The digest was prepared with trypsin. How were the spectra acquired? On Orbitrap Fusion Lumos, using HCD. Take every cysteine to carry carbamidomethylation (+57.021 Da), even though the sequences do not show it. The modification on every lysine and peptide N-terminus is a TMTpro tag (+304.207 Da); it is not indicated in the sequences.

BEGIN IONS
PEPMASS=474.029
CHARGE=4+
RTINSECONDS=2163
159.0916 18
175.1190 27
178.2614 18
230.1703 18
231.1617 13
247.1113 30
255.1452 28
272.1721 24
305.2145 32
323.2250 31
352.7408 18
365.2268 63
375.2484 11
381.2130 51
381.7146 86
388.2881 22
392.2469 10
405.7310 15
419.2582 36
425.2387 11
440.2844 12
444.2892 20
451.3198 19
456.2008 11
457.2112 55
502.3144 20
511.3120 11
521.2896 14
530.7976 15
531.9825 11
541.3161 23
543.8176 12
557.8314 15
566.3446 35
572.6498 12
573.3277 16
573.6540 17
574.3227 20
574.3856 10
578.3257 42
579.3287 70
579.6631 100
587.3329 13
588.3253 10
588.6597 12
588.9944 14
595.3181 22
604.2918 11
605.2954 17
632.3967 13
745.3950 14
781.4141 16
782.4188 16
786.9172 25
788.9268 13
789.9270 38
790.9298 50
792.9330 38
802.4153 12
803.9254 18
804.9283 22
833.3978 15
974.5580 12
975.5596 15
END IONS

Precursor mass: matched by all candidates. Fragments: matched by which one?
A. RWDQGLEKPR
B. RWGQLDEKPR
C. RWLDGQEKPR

A, i.e. RWDQGLEKPR. Totals of matched b and y ions: 10 for A, 7 for B and 7 for C.

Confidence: very strong
Explained peaks:
- b3++, 381.7146
- y7++, 566.3446
- cleaved tag, 305.2145
- y2-NH3+, 255.1452
- y1+, 175.1190
- y2+, 272.1721
- b8+++, 541.3161
- b7++, 595.3181
- y6++, 502.3144
- y3++, 352.7408
- immonium W, 159.0916
- b6++, 530.7976
- y7-NH3++, 557.8314
- b3-NH3+, 745.3950
- b1++, 231.1617